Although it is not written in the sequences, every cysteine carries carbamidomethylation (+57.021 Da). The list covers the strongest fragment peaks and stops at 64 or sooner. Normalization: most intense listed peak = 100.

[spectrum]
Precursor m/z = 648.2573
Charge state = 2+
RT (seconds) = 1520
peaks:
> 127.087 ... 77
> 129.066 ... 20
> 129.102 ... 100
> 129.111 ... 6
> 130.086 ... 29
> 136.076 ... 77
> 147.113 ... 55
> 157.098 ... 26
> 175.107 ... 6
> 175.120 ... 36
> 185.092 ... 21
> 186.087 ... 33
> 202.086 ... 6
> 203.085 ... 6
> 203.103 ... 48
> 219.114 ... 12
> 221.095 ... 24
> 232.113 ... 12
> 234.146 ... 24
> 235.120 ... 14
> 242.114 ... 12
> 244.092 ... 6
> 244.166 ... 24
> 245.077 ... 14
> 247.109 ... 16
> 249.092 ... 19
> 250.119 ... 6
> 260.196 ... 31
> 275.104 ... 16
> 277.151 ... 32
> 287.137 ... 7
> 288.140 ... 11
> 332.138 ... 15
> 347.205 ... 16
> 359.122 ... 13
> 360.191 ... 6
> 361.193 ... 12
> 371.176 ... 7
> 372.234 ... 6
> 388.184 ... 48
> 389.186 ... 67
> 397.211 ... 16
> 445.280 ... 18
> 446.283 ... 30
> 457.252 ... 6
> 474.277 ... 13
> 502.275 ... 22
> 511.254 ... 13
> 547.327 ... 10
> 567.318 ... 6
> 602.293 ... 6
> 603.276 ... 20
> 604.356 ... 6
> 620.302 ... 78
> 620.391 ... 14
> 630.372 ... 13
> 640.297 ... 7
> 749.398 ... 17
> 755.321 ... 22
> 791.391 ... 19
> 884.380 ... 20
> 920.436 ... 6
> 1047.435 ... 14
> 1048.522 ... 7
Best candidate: M[Oxidation]TYEDENYSK
Probability: 99%
Elemental formula: C54H78N12O23S; Precursor mass error: -1.8 ppm; Share of listed intensity explained: 31%; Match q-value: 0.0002; Protein: Zinc carboxypeptidase family protein (TDE_0399, Q73QP4); Position in protein: 335-344; Observed mass: 1294.500 Da
Interpreted peaks:
y1-H2O: 129.10
y1-NH3: 130.09
imm Y: 136.08
y1: 147.11
b2-CH4SO: 185.09
a2: 221.10
y2: 234.15
b2: 249.09
internal DEN: 359.12
y3: 397.21
y4: 511.25
y5: 640.30
y6: 755.32
y8: 1047.44

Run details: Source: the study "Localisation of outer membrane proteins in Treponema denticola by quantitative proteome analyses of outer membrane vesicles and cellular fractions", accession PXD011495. Species of origin: Treponema denticola ATCC 35405. Experimental condition: strain: ATCC 35405. For digestion, trypsin was used. Run on Q Exactive.